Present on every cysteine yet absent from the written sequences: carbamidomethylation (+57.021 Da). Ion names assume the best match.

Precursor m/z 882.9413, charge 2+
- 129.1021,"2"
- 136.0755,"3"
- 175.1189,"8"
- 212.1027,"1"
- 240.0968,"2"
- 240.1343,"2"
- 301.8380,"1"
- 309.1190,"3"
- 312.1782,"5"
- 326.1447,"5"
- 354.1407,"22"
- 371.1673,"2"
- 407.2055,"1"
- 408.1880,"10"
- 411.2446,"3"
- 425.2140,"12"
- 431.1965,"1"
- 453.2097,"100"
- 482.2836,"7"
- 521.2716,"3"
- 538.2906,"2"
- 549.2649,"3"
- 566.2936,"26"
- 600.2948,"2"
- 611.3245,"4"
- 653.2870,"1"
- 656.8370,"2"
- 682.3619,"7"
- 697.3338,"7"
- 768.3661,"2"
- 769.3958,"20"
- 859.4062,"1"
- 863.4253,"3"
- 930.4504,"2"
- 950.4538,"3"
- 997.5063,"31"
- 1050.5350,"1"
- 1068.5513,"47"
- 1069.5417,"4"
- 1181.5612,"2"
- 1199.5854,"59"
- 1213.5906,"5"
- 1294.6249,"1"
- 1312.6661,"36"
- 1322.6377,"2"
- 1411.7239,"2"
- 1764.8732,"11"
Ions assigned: y1 (175.1189), y2 (312.1782), y3 (411.2446), y4 (482.2836), y5 (611.3245), y6 (682.3619), y7 (769.3958), y9 (997.5063), y10 (1068.5513), y11 (1199.5854), y11++ (600.2948), y12 (1312.6661), y12++ (656.8370), y13 (1411.7239), b3 (240.0968), b4 (354.1407), b5 (453.2097), b6 (566.2936), b7 (697.3338), b8 (768.3661), y10-H2O (1050.5350), b6-NH3 (549.2649), a3 (212.1027), a4 (326.1447), a5 (425.2140), precursor (1764.8732), internal-LMAD (431.1965)
Proposed sequence: (pyro)-EGANVLMADISAEAVHR
Chance of being right: 75%

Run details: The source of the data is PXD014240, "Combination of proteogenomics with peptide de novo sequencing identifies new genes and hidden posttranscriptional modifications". Source organism: Sordaria macrospora. Recorded for this sample: strain: R19027 (wild type); genotype: wild type; genome: PRJNA391581; material: mycelium; time: 7 days; medium: BMM liquid medium; method: trypsin digestion, pH 8. Proteins were subjected to digestion with trypsin.